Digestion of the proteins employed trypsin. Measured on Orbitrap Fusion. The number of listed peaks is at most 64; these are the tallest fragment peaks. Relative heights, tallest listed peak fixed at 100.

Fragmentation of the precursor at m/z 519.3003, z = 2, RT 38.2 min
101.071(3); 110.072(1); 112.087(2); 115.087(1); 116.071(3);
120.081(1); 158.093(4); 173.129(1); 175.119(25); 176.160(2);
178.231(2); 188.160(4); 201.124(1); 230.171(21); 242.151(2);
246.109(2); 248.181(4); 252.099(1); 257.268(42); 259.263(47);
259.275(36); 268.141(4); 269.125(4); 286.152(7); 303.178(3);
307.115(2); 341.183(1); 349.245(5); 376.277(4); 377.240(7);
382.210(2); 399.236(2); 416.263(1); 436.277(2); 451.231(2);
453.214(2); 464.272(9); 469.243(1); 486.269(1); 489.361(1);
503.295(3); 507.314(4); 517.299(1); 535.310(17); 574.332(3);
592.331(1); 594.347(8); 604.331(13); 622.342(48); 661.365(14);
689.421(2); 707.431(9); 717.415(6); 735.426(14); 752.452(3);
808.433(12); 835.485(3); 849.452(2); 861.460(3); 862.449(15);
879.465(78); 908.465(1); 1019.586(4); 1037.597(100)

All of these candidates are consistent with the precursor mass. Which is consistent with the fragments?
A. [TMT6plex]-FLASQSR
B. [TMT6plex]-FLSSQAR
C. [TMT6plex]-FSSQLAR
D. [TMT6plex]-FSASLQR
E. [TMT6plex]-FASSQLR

D, that is, [TMT6plex]-FSASLQR.

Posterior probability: 0.99
Peak identities:
ion	m/z
y1	175.12
y2	303.18
y3	416.26
y4	503.30
y5	574.33
y6	661.37
b1	377.24
b2	464.27
b3	535.31
b4	622.34
b5	735.43
y1-NH3	158.09
y2-NH3	286.15
y3-NH3	399.24
y4-NH3	486.27
b3-H2O	517.30
b4-H2O	604.33
b5-H2O	717.42
a1	349.25
a2	436.28
a3	507.31
a4	594.35
a5	707.43
precursor	1037.60
int SAS	246.11
immonium Q	101.07
immonium R-NH3	112.09
immonium F	120.08
whole tag	230.17